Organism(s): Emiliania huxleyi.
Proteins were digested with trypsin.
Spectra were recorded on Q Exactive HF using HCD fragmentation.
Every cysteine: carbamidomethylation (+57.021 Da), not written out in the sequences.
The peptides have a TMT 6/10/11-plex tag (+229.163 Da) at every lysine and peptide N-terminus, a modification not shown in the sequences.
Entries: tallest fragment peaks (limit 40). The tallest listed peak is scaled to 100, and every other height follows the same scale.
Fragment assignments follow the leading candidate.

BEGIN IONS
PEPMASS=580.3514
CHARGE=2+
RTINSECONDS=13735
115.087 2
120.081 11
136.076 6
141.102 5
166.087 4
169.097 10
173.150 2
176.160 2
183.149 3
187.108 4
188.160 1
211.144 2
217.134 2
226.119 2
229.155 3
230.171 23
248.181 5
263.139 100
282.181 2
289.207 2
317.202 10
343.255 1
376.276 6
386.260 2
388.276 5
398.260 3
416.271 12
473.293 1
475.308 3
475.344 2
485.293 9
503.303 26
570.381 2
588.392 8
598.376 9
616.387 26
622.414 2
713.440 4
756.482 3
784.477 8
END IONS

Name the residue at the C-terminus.
Phenylalanine, F.

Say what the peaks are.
[(166.087, "y1 +F"), (263.139, "y2 +P"), (317.202, "b1 +S"), (416.271, "b2 +V"), (503.303, "b3 +S"), (616.387, "b4 +L"), (713.440, "b5 +P"), (784.477, "b6 +A"), (398.260, "b2-H2O"), (485.293, "b3-H2O"), (598.376, "b4-H2O"), (289.207, "a1"), (388.276, "a2"), (475.308, "a3"), (588.392, "a4"), (756.482, "a6"), (141.102, "int(PA-CO)"), (169.097, "int(PA)"), (183.149, "int(LP-CO)"), (187.108, "int(VS)"), (211.144, "int(LP)"), (282.181, "int(LPA)"), (120.081, "F immonium"), (230.171, "intact tag")]

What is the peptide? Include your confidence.
SVSLPALPF, very strong

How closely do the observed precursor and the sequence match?
Against the calculated m/z of 580.3499, the error is +2.7 ppm.